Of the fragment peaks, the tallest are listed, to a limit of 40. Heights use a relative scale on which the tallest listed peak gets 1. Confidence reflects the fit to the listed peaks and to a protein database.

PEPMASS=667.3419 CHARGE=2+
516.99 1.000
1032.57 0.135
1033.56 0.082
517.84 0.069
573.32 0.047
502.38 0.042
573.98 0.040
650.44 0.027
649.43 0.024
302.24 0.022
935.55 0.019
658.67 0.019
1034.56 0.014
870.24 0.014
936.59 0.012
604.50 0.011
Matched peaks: y8 1032.57; y8++ 516.99; y9++ 573.32; b3 302.24; y8 M+1 1033.56
Likeliest peptide: GMIPPFWNPFK
Confidence: 90%
Modified residues: none | Monoisotopic mass: 1332.6689 Da | Measured neutral mass: 1332.669 Da

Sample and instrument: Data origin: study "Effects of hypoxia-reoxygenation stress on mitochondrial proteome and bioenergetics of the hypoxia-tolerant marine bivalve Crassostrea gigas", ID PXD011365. Sample species: Magallana gigas. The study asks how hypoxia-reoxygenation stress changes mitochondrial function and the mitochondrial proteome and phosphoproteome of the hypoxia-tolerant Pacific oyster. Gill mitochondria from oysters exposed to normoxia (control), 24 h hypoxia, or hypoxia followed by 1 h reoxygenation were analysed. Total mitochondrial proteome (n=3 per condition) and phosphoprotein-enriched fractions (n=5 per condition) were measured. Conditions of this sample: material: gill mitochondria; extract: phosphoprotein-enriched mitochondrial proteins. The peptides result from digestion with trypsin. MS2 resolution: low (0.5 m/z tolerance).